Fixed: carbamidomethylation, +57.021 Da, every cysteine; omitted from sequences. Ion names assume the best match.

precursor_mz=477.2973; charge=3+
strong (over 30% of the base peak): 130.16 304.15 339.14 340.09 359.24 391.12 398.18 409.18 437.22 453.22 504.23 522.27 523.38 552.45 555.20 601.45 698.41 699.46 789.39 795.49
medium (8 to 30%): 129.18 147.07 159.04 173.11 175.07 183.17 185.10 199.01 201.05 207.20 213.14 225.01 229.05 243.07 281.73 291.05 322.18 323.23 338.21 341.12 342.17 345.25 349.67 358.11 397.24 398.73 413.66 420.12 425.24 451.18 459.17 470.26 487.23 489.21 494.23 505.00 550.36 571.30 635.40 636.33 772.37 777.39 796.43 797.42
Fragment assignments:
m/z 147.07: y1
m/z 359.24: y3
m/z 601.45: y5
m/z 698.41: y6
m/z 349.67: y6^2+
m/z 795.49: y7
m/z 398.18: y7^2+
m/z 555.20: y10^2+
m/z 185.10: b2
m/z 322.18: b3
m/z 409.18: b4
m/z 522.27: b5
m/z 635.40: b6
m/z 470.26: y4-18
m/z 304.15: b3-18
m/z 504.23: b5-18
m/z 699.46: y6 M+1
m/z 796.43: y7 M+1
Candidates, best first:
1. AIHSLLPPIEIVK (prob. 99%)
Mods: none; Elemental formula: C68H116N16O17; Monoisotopic mass: 1428.8704 Da; Precursor error: -0.3 ppm; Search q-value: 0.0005; Source protein: Mg-protoporphyrin IX chelatase (Tery_4967, Q10V43); Organism: Trichodesmium erythraeum; Order not fixed by the main ion series: A1-I2, I9-E10, I11-V12

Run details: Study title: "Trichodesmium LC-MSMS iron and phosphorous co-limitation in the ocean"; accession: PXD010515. The biological source of the sample is Trichodesmium erythraeum IMS101. Recorded for this sample: strain: IMS101. Cleavage enzyme: trypsin. MS used: Orbitrap Fusion. Expect fragment mass errors of up to 0.5 m/z.